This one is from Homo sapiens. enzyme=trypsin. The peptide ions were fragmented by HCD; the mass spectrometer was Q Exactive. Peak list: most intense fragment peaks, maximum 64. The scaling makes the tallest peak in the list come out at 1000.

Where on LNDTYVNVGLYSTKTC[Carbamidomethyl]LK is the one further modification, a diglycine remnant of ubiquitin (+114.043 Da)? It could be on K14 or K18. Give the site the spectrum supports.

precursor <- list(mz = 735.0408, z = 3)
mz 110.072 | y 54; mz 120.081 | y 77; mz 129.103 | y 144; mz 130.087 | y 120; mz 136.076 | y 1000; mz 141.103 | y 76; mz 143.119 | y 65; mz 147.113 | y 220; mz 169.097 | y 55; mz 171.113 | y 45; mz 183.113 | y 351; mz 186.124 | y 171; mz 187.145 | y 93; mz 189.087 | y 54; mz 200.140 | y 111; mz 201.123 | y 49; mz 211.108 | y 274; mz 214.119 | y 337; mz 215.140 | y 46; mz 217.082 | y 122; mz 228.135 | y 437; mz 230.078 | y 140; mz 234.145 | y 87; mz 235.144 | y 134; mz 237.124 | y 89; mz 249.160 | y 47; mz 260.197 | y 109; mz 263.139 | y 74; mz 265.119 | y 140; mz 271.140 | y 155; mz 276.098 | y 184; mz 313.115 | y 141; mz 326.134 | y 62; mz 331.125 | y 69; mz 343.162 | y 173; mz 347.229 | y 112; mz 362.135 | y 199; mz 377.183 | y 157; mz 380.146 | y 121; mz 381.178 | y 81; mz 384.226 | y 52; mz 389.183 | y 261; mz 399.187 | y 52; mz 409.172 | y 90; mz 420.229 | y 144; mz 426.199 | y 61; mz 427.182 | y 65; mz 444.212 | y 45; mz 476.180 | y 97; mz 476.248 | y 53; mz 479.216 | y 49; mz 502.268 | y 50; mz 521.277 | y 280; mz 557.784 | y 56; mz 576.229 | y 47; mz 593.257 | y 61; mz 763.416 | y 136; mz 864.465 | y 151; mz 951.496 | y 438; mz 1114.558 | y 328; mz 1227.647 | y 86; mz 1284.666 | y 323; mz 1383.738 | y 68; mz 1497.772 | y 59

Compatible with y1 at 147.113, y3 at 420.229 and y4 at 521.277: K14. Not compatible: K18. The answer is K14, corresponding to LNDTYVNVGLYSTK[GG]TC[Carbamidomethyl]LK.

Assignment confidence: very high, 99%
Interpreted peaks: 129.103 -> y1-H2O; 130.087 -> y1-NH3; 136.076 -> Imm-Y; 143.119 -> GL-CO internal; 147.113 -> y1; 171.113 -> GL internal; 186.124 -> VN-CO internal; 189.087 -> ST internal; 200.140 -> a2; 211.108 -> b2-NH3; 214.119 -> VN internal; 217.082 -> DT internal; 228.135 -> b2; 230.078 -> ND internal; 235.144 -> YV-CO internal; 237.124 -> TY-CO internal; 260.197 -> y2; 263.139 -> YV internal; 265.119 -> TY internal; 271.140 -> NVG internal; 313.115 -> NDT-H2O internal; 326.134 -> b3-NH3; 331.125 -> NDT internal; 343.162 -> b3; 362.135 -> DTY-H2O internal; 377.183 -> YVN internal; 380.146 -> DTY internal; 384.226 -> NVGL internal; 420.229 -> y3; 426.199 -> b4-H2O; 427.182 -> b4-NH3; 444.212 -> b4; 476.248 -> y7²⁺; 479.216 -> DTYV internal; 521.277 -> y4; 557.784 -> y8²⁺; 763.416 -> y5; 864.465 -> y6; 951.496 -> y7; 1114.558 -> y8; 1227.647 -> y9; 1284.666 -> y10; 1383.738 -> y11; 1497.772 -> y12